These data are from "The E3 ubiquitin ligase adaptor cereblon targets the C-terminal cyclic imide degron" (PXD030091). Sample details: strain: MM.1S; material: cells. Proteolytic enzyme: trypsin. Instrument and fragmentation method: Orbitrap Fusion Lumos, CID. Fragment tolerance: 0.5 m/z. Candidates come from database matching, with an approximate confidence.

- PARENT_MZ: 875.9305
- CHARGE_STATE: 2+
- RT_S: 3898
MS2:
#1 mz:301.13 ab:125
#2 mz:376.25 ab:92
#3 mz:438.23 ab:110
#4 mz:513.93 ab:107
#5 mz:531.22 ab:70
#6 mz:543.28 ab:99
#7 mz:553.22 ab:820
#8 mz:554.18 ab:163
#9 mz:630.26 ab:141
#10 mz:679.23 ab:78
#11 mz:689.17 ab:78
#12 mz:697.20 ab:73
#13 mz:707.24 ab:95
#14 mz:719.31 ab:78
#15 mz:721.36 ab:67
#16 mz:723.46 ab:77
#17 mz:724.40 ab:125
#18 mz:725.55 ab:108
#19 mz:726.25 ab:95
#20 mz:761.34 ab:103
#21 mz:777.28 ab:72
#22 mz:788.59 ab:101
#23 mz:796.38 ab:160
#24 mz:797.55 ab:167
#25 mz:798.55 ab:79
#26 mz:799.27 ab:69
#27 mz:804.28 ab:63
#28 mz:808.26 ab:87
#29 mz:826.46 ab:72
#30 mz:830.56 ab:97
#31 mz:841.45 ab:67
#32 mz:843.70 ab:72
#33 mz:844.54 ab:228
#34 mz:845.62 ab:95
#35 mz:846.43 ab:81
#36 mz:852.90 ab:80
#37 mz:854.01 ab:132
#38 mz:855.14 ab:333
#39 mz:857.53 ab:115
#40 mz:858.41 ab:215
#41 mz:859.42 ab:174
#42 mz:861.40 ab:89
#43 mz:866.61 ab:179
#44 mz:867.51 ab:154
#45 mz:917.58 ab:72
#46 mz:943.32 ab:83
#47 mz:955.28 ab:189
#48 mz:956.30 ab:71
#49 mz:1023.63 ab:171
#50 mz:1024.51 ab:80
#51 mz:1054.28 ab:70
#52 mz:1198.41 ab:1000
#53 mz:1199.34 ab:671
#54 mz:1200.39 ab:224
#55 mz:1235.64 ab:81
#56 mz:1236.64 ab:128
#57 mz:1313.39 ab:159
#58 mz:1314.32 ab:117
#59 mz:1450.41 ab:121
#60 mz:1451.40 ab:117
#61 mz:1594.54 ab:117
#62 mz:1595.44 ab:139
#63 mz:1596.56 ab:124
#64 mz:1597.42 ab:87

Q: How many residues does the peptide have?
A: Residue count: 13.

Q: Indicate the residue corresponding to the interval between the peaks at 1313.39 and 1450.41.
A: Difference 137.02, in line with histidine (H) (residue mass 137.06).

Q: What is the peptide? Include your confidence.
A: (+229.16)-AHDGSVFTLC(+57.02)QMR
Est. probability: 99%

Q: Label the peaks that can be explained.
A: b1 = 301.13 | b2 = 438.23 | b3 = 553.22 | b3 M+1 = 554.18 | b5-H2O = 679.23 | y5-H2O = 689.17 | b5 = 697.20 | y5 = 707.24 | b11++ = 723.46 | b6 = 796.38 | y6 = 808.26 | prec-H2O++ = 866.61 | b7 = 943.32 | y7 = 955.28 | y7 M+1 = 956.30 | y8 = 1054.28 | y10 = 1198.41 | y10 M+1 = 1199.34 | y11 = 1313.39 | y11 M+1 = 1314.32 | y12 = 1450.41 | y12 M+1 = 1451.40

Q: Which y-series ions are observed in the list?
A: y5, y6, y7, y8, y10, y11 and y12.

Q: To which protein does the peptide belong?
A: Echinoderm microtubule-associated protein-like 4 (EML4, Q9HC35, Homo sapiens), residues 507 to 519; the same sequence is also encoded elsewhere (other genes: 1).

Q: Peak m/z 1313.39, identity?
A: The peak at m/z 1313.39 is y11: the last 11 residues (DGSVFTLCQMR), charge 1+.

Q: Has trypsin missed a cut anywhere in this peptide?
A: None present.